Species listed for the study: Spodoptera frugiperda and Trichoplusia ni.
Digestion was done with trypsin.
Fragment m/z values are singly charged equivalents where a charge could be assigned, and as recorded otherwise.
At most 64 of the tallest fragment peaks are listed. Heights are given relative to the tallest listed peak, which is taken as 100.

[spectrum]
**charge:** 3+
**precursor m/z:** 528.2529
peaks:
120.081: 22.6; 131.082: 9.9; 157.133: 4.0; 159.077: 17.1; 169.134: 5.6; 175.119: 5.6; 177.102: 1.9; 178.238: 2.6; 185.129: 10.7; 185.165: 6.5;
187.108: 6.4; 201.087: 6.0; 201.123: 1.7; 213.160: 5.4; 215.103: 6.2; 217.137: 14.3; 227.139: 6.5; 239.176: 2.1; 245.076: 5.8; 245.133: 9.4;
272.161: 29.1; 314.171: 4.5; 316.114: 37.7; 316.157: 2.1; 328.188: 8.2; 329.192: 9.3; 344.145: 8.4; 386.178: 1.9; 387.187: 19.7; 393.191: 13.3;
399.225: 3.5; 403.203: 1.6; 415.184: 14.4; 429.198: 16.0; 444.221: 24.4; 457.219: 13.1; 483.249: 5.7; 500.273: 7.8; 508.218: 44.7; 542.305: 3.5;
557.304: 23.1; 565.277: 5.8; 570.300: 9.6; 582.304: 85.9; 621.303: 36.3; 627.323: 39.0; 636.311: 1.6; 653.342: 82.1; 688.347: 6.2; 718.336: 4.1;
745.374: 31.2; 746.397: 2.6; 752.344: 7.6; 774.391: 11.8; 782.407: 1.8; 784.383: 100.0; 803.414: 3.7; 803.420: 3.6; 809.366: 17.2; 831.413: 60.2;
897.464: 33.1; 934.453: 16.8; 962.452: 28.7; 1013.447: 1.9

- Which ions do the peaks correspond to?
  175.119 = y1+, 393.191 = y3+, 508.218 = y4+, 621.303 = y5+, 752.344 = y6+, 809.366 = y7+, 1013.447 = y9+, 386.178 = b3+, 457.219 = b4+, 570.300 = b5+, 627.323 = b6+, 774.391 = b7+, 831.413 = b8+, 962.452 = b9+, 329.192 = y3-CH4SO+, 444.221 = y4-CH4SO+, 557.304 = y5-CH4SO+, 688.347 = y6-CH4SO+, 542.305 = a5+, 746.397 = a7+, 803.414 = a8+, 934.453 = a9+, 120.081 = F immonium

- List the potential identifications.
  DRNALGFGMIDAM(+15.99)R (confidence 99%)

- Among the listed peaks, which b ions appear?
  b3, b4, b5, b6, b7, b8 and b9.

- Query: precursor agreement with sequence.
  The m/z should be 528.2537 in theory, so the error is -1.5 ppm.